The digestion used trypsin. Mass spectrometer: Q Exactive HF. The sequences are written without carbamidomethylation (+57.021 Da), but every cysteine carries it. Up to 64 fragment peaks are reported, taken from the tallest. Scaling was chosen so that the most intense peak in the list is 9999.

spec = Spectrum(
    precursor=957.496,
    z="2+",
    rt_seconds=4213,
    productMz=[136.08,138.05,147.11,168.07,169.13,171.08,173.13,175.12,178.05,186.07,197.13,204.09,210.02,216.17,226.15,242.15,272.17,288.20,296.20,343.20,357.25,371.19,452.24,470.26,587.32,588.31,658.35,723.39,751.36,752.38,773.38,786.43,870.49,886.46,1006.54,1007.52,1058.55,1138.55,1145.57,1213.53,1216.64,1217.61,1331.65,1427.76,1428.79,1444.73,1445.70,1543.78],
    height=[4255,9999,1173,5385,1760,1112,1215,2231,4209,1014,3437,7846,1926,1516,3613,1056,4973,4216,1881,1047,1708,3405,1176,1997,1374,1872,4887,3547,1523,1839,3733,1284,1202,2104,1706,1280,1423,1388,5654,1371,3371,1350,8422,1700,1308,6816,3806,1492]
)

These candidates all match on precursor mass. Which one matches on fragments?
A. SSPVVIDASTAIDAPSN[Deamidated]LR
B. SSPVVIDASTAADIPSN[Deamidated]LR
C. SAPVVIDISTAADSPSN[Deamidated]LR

Best fit: A

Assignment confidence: high, 98%
Assignments: 175.12 y1, 288.20 y2, 587.32 y5, 658.35 y6, 773.38 y7, 886.46 y8, 1058.55 y10, 1145.57 y11, 1216.64 y12, 1331.65 y13, 1444.73 y14, 1543.78 y15, 371.19 b4, 470.26 b5, 452.24 b5-H2O, 343.20 a4, 296.20 internal-PVV